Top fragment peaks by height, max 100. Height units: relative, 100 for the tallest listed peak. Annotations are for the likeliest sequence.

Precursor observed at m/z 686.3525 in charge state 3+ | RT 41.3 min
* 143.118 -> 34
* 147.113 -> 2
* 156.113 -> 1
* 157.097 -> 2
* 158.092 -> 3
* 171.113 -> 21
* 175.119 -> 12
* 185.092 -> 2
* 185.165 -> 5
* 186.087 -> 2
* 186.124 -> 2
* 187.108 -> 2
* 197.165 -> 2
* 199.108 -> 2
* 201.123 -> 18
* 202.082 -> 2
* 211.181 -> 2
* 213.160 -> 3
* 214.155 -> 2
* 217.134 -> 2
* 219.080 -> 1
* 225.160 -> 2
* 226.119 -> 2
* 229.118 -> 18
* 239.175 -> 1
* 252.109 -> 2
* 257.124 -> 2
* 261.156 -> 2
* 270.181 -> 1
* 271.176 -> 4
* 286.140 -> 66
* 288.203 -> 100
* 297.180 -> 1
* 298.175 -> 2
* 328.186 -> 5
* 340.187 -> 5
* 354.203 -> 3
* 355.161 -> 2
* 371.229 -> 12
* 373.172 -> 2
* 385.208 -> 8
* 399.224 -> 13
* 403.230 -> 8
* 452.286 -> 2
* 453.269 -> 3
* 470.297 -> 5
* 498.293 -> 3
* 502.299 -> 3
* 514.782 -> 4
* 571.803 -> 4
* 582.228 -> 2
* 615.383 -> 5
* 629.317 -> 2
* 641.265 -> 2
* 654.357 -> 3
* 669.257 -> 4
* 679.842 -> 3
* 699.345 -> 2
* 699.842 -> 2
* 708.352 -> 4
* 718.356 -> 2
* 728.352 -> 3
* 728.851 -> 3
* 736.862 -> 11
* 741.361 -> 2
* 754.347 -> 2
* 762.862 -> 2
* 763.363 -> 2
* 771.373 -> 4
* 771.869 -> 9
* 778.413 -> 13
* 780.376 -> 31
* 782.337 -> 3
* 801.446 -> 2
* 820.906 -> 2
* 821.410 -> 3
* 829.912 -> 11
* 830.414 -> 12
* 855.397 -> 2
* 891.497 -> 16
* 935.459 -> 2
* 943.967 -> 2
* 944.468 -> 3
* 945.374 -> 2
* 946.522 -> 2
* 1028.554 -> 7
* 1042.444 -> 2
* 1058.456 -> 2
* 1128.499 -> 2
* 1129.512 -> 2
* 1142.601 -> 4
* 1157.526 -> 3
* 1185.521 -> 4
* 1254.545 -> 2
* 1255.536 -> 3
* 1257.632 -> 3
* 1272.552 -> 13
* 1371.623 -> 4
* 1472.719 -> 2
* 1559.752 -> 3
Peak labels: 143.12 a2, 158.09 y1-NH3, 171.11 b2, 175.12 y1, 185.17 int LV-CO, 187.11 int VS, 201.12 int ID-CO, 202.08 int SGG, 213.16 int LV, 229.12 int ID, 252.11 int NH, 271.18 y2-NH3, 286.14 b3, 288.20 y2, 328.19 int DLV, 371.23 a4, 399.22 b4, 403.23 y3, 470.30 a5, 498.29 b5, 502.30 y4, 514.78 y8^2+, 571.80 y9^2+, 615.38 y5, 629.32 y10^2+, 679.84 y11^2+, 699.35 y12-H2O^2+, 699.84 y12-NH3^2+, 708.35 y12^2+, 728.35 y13-NH3^2+, 728.85 y13-NH3^2+ M+1, 736.86 y13^2+, 771.37 y14-H2O^2+, 771.87 y14-NH3^2+, 778.41 y6, 780.38 y14^2+, 820.91 y15-H2O^2+, 821.41 y15-H2O^2+ M+1, 829.91 y15^2+, 830.41 y15^2+ M+1, 891.50 y7, 935.46 y17-NH3^2+, 943.97 y17^2+, 944.47 y17^2+ M+1, 1028.55 y8, 1142.60 y9, 1257.63 y10, 1472.72 y13, 1559.75 y14
Leading candidate: GIDLVSGGTDNHLM(+31.99)LVDLR
Match probability: 90%
Runners-up: n/a
Monoisotopic mass: 2056.0259 Da
Matched intensity: 80%
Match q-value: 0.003
Source protein: Serine hydroxymethyltransferase (glyA, A3DEB1)
Neutral mass: 2056.036 Da

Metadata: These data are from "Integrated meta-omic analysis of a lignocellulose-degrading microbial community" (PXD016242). The sample: organism: SEM1b microbial consortium (Ruminiclostridium thermocellum, Coprothermobacter proteolyticus, Methanothermobacter thermautotrophicus and others); material: cells from culture; medium: spruce cellulose medium; time: 38 h. Enzymatic digestion was performed using trypsin. Fragmentation by HCD; spectra measured on Q Exactive.